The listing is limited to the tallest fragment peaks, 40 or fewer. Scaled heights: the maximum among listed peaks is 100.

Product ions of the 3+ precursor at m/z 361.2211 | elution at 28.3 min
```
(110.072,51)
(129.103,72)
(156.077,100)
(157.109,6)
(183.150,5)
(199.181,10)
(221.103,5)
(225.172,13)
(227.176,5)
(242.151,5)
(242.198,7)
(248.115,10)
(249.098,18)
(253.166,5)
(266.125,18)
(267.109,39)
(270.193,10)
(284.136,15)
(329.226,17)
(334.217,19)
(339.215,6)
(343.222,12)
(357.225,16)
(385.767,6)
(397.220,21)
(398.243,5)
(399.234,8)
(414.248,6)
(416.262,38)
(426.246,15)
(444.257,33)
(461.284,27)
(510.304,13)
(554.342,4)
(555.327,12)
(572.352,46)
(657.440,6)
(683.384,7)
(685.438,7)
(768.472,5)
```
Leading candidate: RLSSKLIQH 0.98
Molecular formula: C47H84N16O13
Theoretical neutral mass: 1080.6404 Da
Intensity explained: 73%
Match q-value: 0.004
Species: Homo sapiens
Labelled peaks:
```
(110.072,51) [imm. H]
(129.103,72) [?]
(156.077,100) [y1+]
(157.109,6) [?]
(183.150,5) [?]
(199.181,10) [LI-CO internal]
(221.103,5) [?]
(225.172,13) [?]
(227.176,5) [LI internal]
(242.151,5) [IQ internal]
(242.198,7) [a2+]
(248.115,10) [?]
(249.098,18) [?]
(253.166,5) [b2-NH3+]
(266.125,18) [y2-H2O+]
(267.109,39) [y2-NH3+]
(270.193,10) [b2+]
(284.136,15) [y2+]
(329.226,17) [a3+]
(334.217,19) [b6-H2O++]
(339.215,6) [b3-H2O+]
(343.222,12) [b6++]
(357.225,16) [b3+]
(385.767,6) [?]
(397.220,21) [y3+]
(398.243,5) [?]
(399.234,8) [?]
(414.248,6) [?]
(416.262,38) [a4+]
(426.246,15) [b4-H2O+]
(444.257,33) [b4+]
(461.284,27) [?]
(510.304,13) [y4+]
(554.342,4) [b5-H2O+]
(555.327,12) [b5-NH3+]
(572.352,46) [b5+]
(657.440,6) [a6+]
(683.384,7) [?]
(685.438,7) [b6+]
(768.472,5) [?]
```

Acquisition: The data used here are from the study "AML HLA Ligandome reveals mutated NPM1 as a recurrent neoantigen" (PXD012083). The biological source of the sample is Homo sapiens. Experimental condition: clinical group: acute myeloid leukemia; extract: HLA-bound peptides (immunoprecipitation). The peptides were not produced by a protease digestion step. The experiment used HCD for fragmentation.